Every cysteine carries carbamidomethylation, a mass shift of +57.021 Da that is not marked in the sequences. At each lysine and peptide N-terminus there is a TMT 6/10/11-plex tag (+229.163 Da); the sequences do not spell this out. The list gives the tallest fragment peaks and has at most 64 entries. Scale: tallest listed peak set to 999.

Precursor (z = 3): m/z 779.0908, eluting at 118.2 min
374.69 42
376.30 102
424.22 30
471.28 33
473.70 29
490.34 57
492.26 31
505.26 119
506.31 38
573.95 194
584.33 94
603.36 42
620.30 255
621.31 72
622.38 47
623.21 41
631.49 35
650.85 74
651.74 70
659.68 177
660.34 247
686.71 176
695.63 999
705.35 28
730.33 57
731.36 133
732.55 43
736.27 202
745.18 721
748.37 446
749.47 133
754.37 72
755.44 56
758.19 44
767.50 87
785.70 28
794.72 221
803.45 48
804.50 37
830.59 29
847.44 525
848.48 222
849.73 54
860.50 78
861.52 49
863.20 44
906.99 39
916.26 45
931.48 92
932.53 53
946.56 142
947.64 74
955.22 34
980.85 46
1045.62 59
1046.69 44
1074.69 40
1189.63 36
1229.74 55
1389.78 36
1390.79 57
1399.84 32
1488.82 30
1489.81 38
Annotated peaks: b12^2 at 695.63; b13^2 at 745.18; y5 at 847.44; y4 at 748.37; y3 at 620.30; b11^2 at 660.34; y5 isotope at 848.48; b14^2 at 794.72; b13-H2O^2 or b13-NH3^2 at 736.27; b9^2 at 573.95; y6 at 946.56; b5 or y4-NH3 at 731.36; y4 isotope at 749.47; y2 at 505.26; y1 at 376.30; b4 at 584.33; b7 at 931.48; b6 at 860.50; y6 isotope at 947.64; b11-H2O^2 at 650.85; y3 isotope at 621.31; b8 at 1045.62; y4-H2O at 730.33; b7 isotope at 932.53; b6 isotope at 861.52; b8 isotope at 1046.69; y4^2 at 374.69; y3-NH3 at 603.36; y8 at 1074.69; b16-H2O^2 at 906.99; y2 isotope at 506.31; y9 at 1189.63; b12 at 1389.78; b10^2 at 631.49; b3 at 471.28; y5^2 at 424.22; b13 at 1488.82; y6^2 at 473.70
Peptide: GIALFEANTDGAVVQDEK - 99%
PTMs: only the fixed ones | Precursor mass error: +1.4 ppm | Cleavages seen: 14 of 17 | From protein: Nucleolar protein 56 (PAPYR_10545, A0ABQ8UBD6) | Residues: 829-846 | Protein's organism: Paratrimastix pyriformis | Precursor neutral mass: 2334.251 Da | Stretches of unproven order: G1-A3, F5-E6

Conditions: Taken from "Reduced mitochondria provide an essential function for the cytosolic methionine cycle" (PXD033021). The sample is from Paratrimastix pyriformis. The sample: material: cells; tmt channels: differential centrifugation subcellular fractions (LOPIT). Enzyme used for proteolysis: trypsin. Fragmentation was carried out by CID, with Orbitrap Fusion as the instrument. Fragment m/z values are accurate only to about 0.5.